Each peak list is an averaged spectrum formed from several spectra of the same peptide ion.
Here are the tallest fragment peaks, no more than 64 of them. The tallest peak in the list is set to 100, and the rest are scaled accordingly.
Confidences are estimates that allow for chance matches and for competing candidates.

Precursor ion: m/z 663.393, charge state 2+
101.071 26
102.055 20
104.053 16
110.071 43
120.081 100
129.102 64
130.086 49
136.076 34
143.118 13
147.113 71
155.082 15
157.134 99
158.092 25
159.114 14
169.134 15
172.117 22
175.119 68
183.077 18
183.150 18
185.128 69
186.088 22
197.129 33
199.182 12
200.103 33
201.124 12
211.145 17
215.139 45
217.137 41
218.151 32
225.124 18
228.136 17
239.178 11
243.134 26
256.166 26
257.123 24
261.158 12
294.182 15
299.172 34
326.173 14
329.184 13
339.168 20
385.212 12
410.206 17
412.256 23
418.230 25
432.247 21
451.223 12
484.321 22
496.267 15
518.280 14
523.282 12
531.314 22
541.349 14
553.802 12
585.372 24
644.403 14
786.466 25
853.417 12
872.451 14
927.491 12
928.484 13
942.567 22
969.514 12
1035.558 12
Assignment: AIAQGVAAIIAEAK
Confidence: high, 99%
Elemental formula: C59H104N16O18 | Explained intensity: 42% | Protein: UDP-N-acetylmuramoyl-L-alanyl-D-glutamate--2,6-diaminopimelate ligase (murE, P22188) | Protein positions: 55-68 | Stretches of unproven order: A1-I2, G5-V6, A11-E12
Annotated peaks: 101.071 Q immonium | 102.055 E immonium | 129.102 y1-18 | 130.086 y1-17 | 147.113 y1 | 157.134 a2 | 185.128 b2 | 201.124 y2-17 | 218.151 y2 | 228.136 internal GVA | 256.166 b3 | 257.123 internal AQG | 299.172 internal GVAA | 329.184 y3-18 | 385.212 internal IAEA | 418.230 y4 | 523.282 b6-17 | 531.314 y5 | 644.403 y6 | 786.466 y8 | 942.567 y10

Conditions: Sample species: Escherichia coli. Peptides were fragmented with HCD.